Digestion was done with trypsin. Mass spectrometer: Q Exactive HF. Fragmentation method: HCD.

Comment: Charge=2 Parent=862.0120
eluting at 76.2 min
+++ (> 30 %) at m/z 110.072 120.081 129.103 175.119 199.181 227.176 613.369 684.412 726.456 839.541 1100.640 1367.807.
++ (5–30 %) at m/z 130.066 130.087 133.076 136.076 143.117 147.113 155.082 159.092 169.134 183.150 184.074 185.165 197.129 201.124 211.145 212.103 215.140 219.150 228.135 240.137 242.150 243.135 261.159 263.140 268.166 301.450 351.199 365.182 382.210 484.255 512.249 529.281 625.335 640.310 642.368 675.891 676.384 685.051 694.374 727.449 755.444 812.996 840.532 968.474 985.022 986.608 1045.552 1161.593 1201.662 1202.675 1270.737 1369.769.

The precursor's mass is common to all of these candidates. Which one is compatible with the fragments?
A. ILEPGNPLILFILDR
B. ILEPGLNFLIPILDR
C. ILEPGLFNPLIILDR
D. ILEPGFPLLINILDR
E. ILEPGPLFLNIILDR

Answer B: ILEPGLNFLIPILDR.

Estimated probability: 99%
What each peak is:
y1	175.119
y5	613.369
y6	726.456
y7	839.541
y8	986.608
y9	1100.640
y11	1270.737
y12	1367.807
y12²⁺	684.412
b2	227.176
y12-NH3²⁺	675.891
a2	199.181
int(PG)	155.082
int(IP-CO)	183.150
int(IP)	211.145
int(LE-CO)	215.140
int(LN)	228.135
int(LE)	243.135
int(FL)	261.159
int(PGL)	268.166
int(PGLN)	382.210
int(PGLNF)	529.281
Imm-F	120.081